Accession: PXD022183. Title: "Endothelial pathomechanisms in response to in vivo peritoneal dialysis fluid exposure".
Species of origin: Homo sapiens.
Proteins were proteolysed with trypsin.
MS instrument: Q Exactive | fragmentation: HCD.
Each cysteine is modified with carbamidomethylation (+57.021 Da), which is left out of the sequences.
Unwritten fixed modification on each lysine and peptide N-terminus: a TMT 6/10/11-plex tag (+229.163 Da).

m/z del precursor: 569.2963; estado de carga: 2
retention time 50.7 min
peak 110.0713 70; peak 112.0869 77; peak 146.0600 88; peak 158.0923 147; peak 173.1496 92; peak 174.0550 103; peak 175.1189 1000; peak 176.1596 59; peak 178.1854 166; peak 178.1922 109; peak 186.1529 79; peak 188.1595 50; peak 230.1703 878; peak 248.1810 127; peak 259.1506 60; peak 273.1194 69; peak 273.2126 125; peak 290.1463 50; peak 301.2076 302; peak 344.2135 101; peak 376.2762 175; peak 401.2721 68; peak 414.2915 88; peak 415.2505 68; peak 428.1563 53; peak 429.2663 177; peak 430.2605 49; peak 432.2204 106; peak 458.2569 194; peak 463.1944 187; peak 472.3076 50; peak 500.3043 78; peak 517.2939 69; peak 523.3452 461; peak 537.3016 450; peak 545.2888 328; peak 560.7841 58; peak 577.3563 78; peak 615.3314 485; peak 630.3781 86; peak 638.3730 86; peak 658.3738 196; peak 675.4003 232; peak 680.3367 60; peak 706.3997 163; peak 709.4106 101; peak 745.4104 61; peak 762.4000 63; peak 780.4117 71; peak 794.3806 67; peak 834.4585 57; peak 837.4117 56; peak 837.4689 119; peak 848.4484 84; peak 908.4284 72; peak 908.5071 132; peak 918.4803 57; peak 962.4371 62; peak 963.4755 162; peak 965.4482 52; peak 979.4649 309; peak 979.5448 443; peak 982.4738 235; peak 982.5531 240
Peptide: NNSLW[Trp->Kynurenin]DR
Probability: 90%
Formula: C45[13C]4H77N14[15N]O16 | Monoisotopic mass: 1136.5777 Da | Matched intensity: 38% | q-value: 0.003 | From protein: Long-chain-fatty-acid--CoA ligase 1 (ACSL1, P33121)
Marked peaks:
- 175.1189: y1+
- 230.1703: cleaved tag
- 545.2888: b3+
- 658.3738: b4+
- 458.2569: b2+
- 463.1944: y3-NH3+
- 963.4755: b6+
- 158.0923: y1-NH3+
- 344.2135: b1+
- 630.3781: a4+
- 848.4484: b5+
- 112.0869: immonium R-NH3
- 517.2939: a3+
- 273.1194: y2-NH3+
- 794.3806: y6+
- 680.3367: y5+
- 560.7841: precursor-NH3++
- 290.1463: y2+
- 430.2605: a2+